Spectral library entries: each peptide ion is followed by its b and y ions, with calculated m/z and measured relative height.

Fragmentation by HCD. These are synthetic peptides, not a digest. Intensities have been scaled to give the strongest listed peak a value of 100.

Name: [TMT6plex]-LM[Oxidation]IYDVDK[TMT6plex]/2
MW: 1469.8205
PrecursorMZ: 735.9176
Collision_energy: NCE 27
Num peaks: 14
343.25 23 b1
376.28 100 y1
490.29 9 b2
491.30 10 y2
590.37 45 y3
603.37 10 b3
705.40 12 y4
766.44 6 b4
868.46 18 y5
881.46 30 b5
980.53 5 b6
981.55 13 y6
1095.56 34 b7
1128.58 9 y7

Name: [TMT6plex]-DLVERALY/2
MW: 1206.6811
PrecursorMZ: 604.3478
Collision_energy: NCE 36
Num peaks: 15
182.08 20 y1
295.17 13 y2
345.20 51 b1
421.75 85 b5(2+)
457.27 32 b6(2+)
458.28 47 b2
513.81 30 b7(2+)
522.30 46 y4
557.35 100 b3
651.35 13 y5
686.39 54 b4
750.41 23 y6
842.49 4 b5
863.50 99 y7
913.53 3 b6

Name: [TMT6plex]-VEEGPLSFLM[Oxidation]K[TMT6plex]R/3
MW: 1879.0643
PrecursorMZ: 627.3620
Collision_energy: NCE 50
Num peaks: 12
175.12 41 y1
266.69 8 y2(2+)
329.24 40 b1
458.28 54 b2
532.38 5 y2
587.32 44 b3
644.35 100 b4
741.40 8 b5
854.48 12 b6
941.51 11 b7
1088.58 2 b8
1201.67 3 b9

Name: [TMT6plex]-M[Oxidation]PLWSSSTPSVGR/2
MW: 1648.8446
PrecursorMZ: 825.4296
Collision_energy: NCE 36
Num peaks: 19
175.12 36 y1
232.14 11 y2
331.21 10 y3
377.21 81 b1
418.24 3 y4
474.26 5 b2
515.29 54 y5
587.34 13 b3
616.34 11 y6
637.33 5 y12(2+)
703.37 15 y7
773.42 8 b4
790.41 30 y8
877.44 60 y9
1034.52 2 b7
1063.52 45 y10
1135.57 2 b8
1176.60 12 y11
1273.65 100 y12

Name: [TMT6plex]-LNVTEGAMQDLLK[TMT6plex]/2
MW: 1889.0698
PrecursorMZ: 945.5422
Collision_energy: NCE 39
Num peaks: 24
343.25 56 b1
376.28 100 y1
457.30 81 b2
489.36 35 y2
556.37 38 b3
602.44 55 y3
657.41 21 b4
717.47 15 y4
786.46 23 b5
843.48 17 b6
845.53 9 y5
914.51 23 b7
976.57 10 y6
1045.55 10 b8
1047.61 5 y7
1104.63 16 y8
1173.61 5 b9
1233.67 7 y9
1288.64 24 b10
1334.72 10 y10
1401.72 6 b11
1433.79 3 y11
1514.81 3 b12
1547.83 4 y12

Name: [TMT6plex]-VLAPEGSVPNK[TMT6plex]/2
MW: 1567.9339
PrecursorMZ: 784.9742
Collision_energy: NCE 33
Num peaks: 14
329.24 61 b1
376.28 16 y1
442.32 65 b2
513.36 97 b3
528.80 6 y8(2+)
587.37 100 y3
686.44 6 y4
739.46 6 b5
830.49 10 y6
883.51 10 b7
982.58 13 b8
1056.59 39 y8
1127.63 10 y9
1240.71 10 y10

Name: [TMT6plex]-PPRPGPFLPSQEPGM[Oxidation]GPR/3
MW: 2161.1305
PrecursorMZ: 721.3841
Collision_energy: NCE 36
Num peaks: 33
272.17 9 y2
290.69 12 b3(2+)
315.66 4 y6(2+)
327.22 2 b1
329.19 20 y3
367.73 5 b5(2+)
416.26 4 b6(2+)
489.79 34 b7(2+)
533.25 1 y5
536.25 8 y10(2+)
546.33 47 b8(2+)
580.38 5 b3
594.86 10 b9(2+)
630.30 35 y6
638.37 17 b10(2+)
702.40 36 b11(2+)
734.45 2 b5
759.35 7 y7
766.92 100 b12(2+)
815.45 4 b13(2+)
843.96 28 b14(2+)
917.48 4 b15(2+)
918.46 5 y17(2+)
945.99 3 b16(2+)
974.44 10 y9
978.57 14 b7
994.52 8 b17(2+)
1071.49 28 y10
1091.66 25 b8
1275.74 4 b10
1403.80 2 b11
1532.84 5 b12
1582.77 2 y15

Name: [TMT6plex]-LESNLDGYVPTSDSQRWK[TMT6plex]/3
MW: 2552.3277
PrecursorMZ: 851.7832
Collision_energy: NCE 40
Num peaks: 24
343.25 62 b1
376.28 100 y1
467.28 64 y5(2+)
472.30 54 b2
524.79 6 y6(2+)
559.33 28 b3
562.36 36 y2
667.36 58 y9(2+)
673.37 81 b4
716.89 10 y10(2+)
786.46 25 b5
826.93 16 y12(2+)
901.48 80 b6
933.55 38 y5
958.50 98 b7
1048.57 9 y6
1121.57 36 b8
1135.61 14 y7
1220.64 17 b9
1236.65 13 y8
1317.69 13 b10
1333.71 93 y9
1432.77 8 y10
1652.86 6 y12

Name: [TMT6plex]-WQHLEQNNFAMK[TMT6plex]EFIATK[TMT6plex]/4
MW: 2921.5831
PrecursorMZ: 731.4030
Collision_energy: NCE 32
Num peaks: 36
341.19 85 b3(2+)
376.28 23 y1
397.73 39 b4(2+)
416.25 7 b1
462.25 82 b5(2+)
477.32 38 y2
526.28 49 b6(2+)
544.31 31 b2
548.36 72 y3
583.30 43 b7(2+)
640.32 69 b8(2+)
647.91 25 y7(2+)
661.44 34 y4
662.69 13 b12(3+)
681.37 57 b3
705.70 30 b13(3+)
713.43 54 y8(2+)
713.86 33 b9(2+)
748.95 100 y9(2+)
754.72 18 b14(3+)
792.42 10 b15(3+)
794.45 21 b4
808.51 18 y5
816.10 3 b16(3+)
822.48 61 y10(2+)
836.45 7 y17(3+)
879.50 34 y11(2+)
923.49 25 b5
936.53 36 y12(2+)
937.56 21 y6
1000.56 21 y13(2+)
1051.55 2 b6
1058.05 3 b13(2+)
1065.08 21 y14(2+)
1121.62 3 y15(2+)
1165.60 3 b7

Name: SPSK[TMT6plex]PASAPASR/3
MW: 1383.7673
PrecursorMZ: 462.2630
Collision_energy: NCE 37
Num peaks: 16
175.12 14 y1
185.09 22 b2
215.62 2 y4(2+)
262.15 2 y2
272.12 5 b3
315.19 4 b4(2+)
333.19 2 y3
378.70 3 y8(2+)
430.24 25 y4
501.28 9 y5
557.33 10 y9(2+)
588.31 38 y6
600.85 16 y10(2+)
629.38 9 b4
659.35 28 y7
756.40 100 y8

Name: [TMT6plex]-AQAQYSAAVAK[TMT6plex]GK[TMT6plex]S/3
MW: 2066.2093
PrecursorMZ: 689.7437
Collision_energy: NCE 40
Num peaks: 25
301.21 100 b1
429.27 85 b2
474.82 21 y5(2+)
500.30 48 b3
520.33 3 y3
524.35 22 y6(2+)
559.87 22 y7(2+)
595.39 12 y8(2+)
628.36 62 b4
638.90 17 y9(2+)
720.43 16 y10(2+)
784.46 15 y11(2+)
791.42 16 b5
819.98 16 y12(2+)
878.46 18 b6
884.01 13 y13(2+)
948.62 21 y5
949.49 15 b7
1020.53 22 b8
1047.69 11 y6
1118.73 12 y7
1119.60 15 b9
1189.77 8 y8
1276.80 12 y9
1439.86 4 y10

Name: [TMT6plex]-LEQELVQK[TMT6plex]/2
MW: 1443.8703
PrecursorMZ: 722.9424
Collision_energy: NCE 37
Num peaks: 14
343.25 70 b1
376.28 81 y1
472.30 79 b2
504.33 87 y2
600.36 43 b3
603.40 52 y3
716.49 35 y4
729.40 100 b4
842.48 75 b5
845.53 17 y5
941.55 42 b6
973.59 15 y6
1069.61 15 b7
1102.63 18 y7